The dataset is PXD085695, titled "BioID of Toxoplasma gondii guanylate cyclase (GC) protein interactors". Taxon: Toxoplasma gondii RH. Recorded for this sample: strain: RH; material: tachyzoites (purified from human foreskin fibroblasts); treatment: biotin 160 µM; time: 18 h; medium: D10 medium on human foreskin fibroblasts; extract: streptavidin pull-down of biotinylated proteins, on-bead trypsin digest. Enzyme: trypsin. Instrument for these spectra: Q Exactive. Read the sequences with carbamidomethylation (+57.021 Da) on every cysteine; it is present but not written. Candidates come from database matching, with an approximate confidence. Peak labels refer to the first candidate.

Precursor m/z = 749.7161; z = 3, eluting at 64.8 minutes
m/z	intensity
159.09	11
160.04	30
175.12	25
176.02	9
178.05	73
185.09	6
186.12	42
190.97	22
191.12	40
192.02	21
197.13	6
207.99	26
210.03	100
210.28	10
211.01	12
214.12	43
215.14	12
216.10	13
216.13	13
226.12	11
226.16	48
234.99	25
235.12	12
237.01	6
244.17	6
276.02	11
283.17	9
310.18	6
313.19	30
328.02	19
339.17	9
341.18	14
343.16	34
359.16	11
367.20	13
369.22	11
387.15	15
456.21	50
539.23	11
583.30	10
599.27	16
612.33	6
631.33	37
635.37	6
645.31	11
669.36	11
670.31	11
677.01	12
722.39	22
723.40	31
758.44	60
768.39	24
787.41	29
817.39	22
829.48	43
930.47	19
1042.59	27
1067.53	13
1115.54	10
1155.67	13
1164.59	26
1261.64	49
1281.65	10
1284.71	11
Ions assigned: 310.18: y2 +YK | 367.20: y3 +G | 645.31: y5 +FM | 817.39: y7 +TA | 930.47: y8 +L | 1067.53: y9 +H | 1164.59: y10 +P | 1261.64: y11 +P | 631.33: y11^2+ | 787.41: y14^2+ +PSK | 677.01: y18^3+ | 214.12: b4-NH3^2+ | 191.12: a2 | 313.19: internal PSK | 341.18: internal PKD | 359.16: internal KDD | 456.21: internal PKDD
Call: AFPKDDPSKPPHLTAFMGYK, 90%
Chemical formula: C105H155N25O28S | Intensity explained: 30% | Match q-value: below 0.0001 | From protein: 60S ribosomal protein L3, putative (BN1205_068250, B9PMX8) | Location: 31-50 | Species: Toxoplasma gondii | Residues whose order the peaks leave open: A1-F2, P3-D6, P7-K9, T14-A15, F16-M17, Y19-K20